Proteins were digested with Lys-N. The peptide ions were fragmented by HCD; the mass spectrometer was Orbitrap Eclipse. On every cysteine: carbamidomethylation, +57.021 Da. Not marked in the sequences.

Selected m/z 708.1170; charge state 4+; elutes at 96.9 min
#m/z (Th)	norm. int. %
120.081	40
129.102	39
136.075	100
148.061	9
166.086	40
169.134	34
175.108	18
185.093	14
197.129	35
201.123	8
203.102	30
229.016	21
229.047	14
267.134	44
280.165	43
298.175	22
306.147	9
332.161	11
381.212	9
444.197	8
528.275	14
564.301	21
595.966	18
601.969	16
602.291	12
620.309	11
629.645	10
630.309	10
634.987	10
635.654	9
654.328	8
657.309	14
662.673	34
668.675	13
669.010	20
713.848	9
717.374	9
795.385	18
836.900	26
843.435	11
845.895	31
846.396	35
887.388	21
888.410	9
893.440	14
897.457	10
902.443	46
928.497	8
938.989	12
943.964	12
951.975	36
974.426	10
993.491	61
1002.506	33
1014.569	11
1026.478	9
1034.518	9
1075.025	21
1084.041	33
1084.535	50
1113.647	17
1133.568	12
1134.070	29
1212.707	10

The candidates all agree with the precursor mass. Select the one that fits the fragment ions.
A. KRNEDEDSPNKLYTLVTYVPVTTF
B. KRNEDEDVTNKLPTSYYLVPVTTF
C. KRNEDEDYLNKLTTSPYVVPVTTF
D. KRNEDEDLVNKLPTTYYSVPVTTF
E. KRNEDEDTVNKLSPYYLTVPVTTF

A, i.e. KRNEDEDSPNKLYTLVTYVPVTTF. b and y ions matched in the spectrum: 19 for A, 7 for B, 9 for C, 7 for D and 7 for E.

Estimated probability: 0.90
Annotated peaks: 120.081 [imm. F] | 136.075 [imm. Y] | 166.086 [y1+] | 169.134 [internal VP-CO] | 175.108 [internal TT-CO] | 185.093 [internal SP] | 197.129 [internal VP] | 201.123 [internal VT] | 203.102 [internal TT] | 267.134 [y2+] | 280.165 [internal PVT-H2O] | 298.175 [internal PVT] | 444.197 [b7++] | 564.301 [y5+] | 601.969 [b15+++] | 634.987 [b16+++] | 657.309 [b11++] | 668.675 [b17+++] | 669.010 [b17+++ isotope] | 713.848 [b12++] | 795.385 [b13++] | 836.900 [b14-H2O++] | 845.895 [b14++] | 846.396 [b14++ isotope] | 887.388 [b7+] | 893.440 [b15-H2O++] | 902.443 [b15++] | 928.497 [y16++] | 951.975 [b16++] | 974.426 [b8+] | 993.491 [b17-H2O++] | 1002.506 [b17++] | 1075.025 [b18-H2O++] | 1084.041 [b18++] | 1084.535 [b18++ isotope] | 1133.568 [b19++] | 1134.070 [b19++ isotope]